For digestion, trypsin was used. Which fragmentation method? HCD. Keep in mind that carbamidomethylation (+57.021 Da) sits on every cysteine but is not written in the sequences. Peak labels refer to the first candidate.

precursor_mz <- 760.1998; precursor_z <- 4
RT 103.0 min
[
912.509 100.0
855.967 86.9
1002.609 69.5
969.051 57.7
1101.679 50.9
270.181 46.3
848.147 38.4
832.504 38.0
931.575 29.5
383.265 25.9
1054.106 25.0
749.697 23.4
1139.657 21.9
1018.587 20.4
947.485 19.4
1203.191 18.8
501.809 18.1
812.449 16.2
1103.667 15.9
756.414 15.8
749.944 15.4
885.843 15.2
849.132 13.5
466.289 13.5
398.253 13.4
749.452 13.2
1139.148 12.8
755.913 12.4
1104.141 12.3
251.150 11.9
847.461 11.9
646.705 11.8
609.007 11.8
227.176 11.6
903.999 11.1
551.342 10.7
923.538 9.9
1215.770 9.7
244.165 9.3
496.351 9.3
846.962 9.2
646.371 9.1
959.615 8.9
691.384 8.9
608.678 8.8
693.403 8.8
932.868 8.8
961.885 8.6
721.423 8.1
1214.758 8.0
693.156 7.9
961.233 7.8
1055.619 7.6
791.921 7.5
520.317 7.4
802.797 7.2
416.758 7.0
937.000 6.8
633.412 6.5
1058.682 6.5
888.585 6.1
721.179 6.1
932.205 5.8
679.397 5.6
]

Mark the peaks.
244.17 [y2], 691.38 [y11++], 755.91 [y12++], 812.45 [y13++], 855.97 [y14++], 912.51 [y15++], 608.68 [y15+++], 969.05 [y16++], 646.37 [y16+++], 1018.59 [y17++], 679.40 [y17+++], 1054.11 [y18++], 1139.15 [y20++], 1203.19 [y21++], 848.15 [y22+++], 885.84 [y23+++], 923.54 [y24+++], 961.23 [y25+++], 721.18 [y25++++], 270.18 [b2], 383.27 [b3], 496.35 [b4], 633.41 [b5], 832.50 [b7], 416.76 [b7++], 931.58 [b8], 466.29 [b8++], 1002.61 [b9], 501.81 [b9++], 1101.68 [b10], 551.34 [b10++], 1214.76 [b11], 932.21 [b24+++], 846.96 [y14-H2O++], 847.46 [y14-NH3++], 904.00 [y15-NH3++], 227.18 [internal LI], 251.15 [internal LH], 609.01 [y15+++ isotope], 646.71 [y16+++ isotope], 756.41 [y12++ isotope], 1139.66 [y20++ isotope], 1215.77 [b11 isotope]

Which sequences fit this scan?
[Carbamyl]-LLILHQAVAVILSLEQQVRERNLNPK
Probability correct: 0.99